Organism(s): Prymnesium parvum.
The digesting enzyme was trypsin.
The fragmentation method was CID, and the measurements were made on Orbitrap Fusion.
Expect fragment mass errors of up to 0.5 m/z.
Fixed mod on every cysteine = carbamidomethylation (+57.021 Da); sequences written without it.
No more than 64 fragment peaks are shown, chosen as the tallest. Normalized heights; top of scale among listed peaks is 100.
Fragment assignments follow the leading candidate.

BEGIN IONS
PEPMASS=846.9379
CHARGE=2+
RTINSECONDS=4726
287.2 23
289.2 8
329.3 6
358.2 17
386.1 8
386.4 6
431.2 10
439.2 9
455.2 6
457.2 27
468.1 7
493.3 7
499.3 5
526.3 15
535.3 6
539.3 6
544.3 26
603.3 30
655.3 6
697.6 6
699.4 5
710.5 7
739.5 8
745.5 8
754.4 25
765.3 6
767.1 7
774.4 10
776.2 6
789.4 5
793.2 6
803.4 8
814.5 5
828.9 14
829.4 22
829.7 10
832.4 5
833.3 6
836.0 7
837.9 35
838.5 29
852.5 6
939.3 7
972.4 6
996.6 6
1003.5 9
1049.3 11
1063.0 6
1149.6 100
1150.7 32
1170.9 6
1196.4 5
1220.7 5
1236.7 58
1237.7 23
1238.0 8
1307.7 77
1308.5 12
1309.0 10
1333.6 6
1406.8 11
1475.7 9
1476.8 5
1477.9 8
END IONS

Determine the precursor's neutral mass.
The calculation (m/z − 1.00728) × 2 returns 1691.861 Da.

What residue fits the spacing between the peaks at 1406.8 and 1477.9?
The spacing of 71.1 matches alanine (A), whose residue mass is 71.0.

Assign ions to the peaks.
  289.2 y3 +AAK
  765.3 y7
  852.5 y8 +S
  1149.6 y11 +PIS
  1236.7 y12 +S
  1307.7 y13 +A
  1406.8 y14 +V
  1477.9 y15 +A
  739.5 y15^2
  803.4 y16^2 +Q
  287.2 b3 +SQA
  386.1 b4 +V
  457.2 b5 +A
  544.3 b6 +S
  754.4 b8 +PI
  1220.7 b12
  1333.6 b13 +L
  1475.7 b15 +AA
  439.2 b5-H2O
  526.3 b6-H2O
  358.2 a4
  837.9 prec-H2O^2
  1150.7 y11 M+1
  1237.7 y12 M+1
  1308.5 y13 M+1
  1476.8 b15 M+1

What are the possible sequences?
SQAVASPISSYELAAAK (confidence 0.99)

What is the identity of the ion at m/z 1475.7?
At m/z 1475.7: b15, corresponding to the first 15 residues (SQAVASPISSYELAA), charge 1+.